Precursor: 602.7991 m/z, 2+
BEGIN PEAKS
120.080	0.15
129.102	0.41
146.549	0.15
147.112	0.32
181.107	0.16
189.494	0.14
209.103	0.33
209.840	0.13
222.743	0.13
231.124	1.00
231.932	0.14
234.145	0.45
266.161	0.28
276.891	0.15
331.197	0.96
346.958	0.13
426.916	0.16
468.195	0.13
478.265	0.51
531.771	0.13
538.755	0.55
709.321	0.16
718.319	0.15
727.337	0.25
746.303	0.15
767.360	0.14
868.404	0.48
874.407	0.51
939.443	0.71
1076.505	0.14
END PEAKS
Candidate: KHATSSDFPSK
How sure: high, 99%
Modifications: none; Formula: C52H81N15O18; Theoretical neutral mass: 1203.5884 Da; Mass error: -3.9 ppm; Matched intensity: 71%; Bond coverage: 8 of 10; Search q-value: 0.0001; Measured neutral mass: 1203.584 Da; Residues the ladder does not order: S5-D7
Fragment assignments: 147.112 [y(1) +K], 234.145 [y(2) +S], 331.197 [y(3) +P], 478.265 [y(4) +F], 767.360 [y(7) +SSD], 868.404 [y(8) +T], 939.443 [y(9) +A], 1076.505 [y(10) +H], 538.755 [y(10) 2+], 266.161 [b(2) +KH], 727.337 [b(7)], 874.407 [b(8) +F], 129.102 [y(1)-H2O], 709.321 [b(7)-H2O], 181.107 [internal HA-CO], 209.103 [internal HA], 120.080 [immonium F]

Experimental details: The sample was prepared from Marchantia polymorpha. The proteins underwent trypsin digestion. Instrument: Orbitrap Exploris 480 (fragmentation by HCD).